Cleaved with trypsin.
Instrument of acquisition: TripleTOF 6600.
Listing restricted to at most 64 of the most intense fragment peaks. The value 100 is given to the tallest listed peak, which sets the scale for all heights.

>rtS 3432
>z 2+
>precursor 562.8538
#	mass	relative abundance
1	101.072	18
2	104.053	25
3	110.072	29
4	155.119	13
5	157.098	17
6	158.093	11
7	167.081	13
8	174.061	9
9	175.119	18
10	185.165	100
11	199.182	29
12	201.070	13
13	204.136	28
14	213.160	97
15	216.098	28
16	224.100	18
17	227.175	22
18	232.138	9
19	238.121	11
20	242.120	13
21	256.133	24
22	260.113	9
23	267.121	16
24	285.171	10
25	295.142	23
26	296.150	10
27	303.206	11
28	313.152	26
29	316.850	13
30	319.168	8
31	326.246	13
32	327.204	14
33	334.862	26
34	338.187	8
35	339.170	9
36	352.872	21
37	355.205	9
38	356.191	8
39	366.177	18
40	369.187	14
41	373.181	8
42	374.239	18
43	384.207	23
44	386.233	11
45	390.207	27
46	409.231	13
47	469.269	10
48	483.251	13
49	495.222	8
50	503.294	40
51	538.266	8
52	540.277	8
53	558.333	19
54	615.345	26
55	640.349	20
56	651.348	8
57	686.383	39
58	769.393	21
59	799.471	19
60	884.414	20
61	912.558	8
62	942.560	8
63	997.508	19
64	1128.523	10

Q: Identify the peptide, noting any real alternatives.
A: LVILAGPSAVGK, confident

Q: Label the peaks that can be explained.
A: 204.136 y2, 303.206 y3, 374.239 y4, 558.333 y6, 615.345 y7, 686.383 y8, 799.471 y9, 912.558 y10, 213.160 b2, 326.246 b3, 185.165 a2, 313.152 int. AGPS

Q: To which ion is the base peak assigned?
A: m/z 185.165 is due to a2, that is, the first 2 residues (LV), charge 1+, minus CO.

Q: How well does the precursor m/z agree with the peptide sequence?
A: The calculated m/z is 562.8555, so the error is -3.1 ppm.

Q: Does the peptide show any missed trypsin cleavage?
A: Count: 0.